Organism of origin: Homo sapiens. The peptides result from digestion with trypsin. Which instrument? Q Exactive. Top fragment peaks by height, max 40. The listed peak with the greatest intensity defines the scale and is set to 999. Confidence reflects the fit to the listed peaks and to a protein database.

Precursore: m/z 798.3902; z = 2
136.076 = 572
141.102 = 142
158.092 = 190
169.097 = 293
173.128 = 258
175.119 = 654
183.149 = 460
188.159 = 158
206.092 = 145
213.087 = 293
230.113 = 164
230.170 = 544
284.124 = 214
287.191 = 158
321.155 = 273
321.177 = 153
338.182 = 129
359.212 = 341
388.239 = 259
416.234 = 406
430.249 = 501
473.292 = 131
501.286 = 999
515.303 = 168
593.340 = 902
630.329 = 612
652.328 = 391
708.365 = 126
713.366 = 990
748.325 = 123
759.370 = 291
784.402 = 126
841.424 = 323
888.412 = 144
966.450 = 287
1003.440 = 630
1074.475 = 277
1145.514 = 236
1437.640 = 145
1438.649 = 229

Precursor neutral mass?
A neutral mass of 1594.766 Da follows from (m/z − 1.00728) × 2.

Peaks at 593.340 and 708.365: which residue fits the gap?
Here the gap is 115.025, a match for aspartate (D) with its residue mass of 115.027.

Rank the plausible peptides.
[+229.1629]-GEVDEEDAALYR (confidence 99%)

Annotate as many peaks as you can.
175.119: y1, 338.182: y2, 593.340: y5, 708.365: y6, 966.450: y8, 287.191: b1, 416.234: b2, 515.303: b3, 630.329: b4, 759.370: b5, 888.412: b6, 1003.440: b7, 1074.475: b8, 1145.514: b9, 158.092: y1-NH3, 321.155: y2-NH3, 388.239: a2, 136.076: Imm-Y, 230.170: intact tag

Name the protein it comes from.
Chaperone Ric-8A (RIC8A, Q9NPQ8), residues 238 to 249.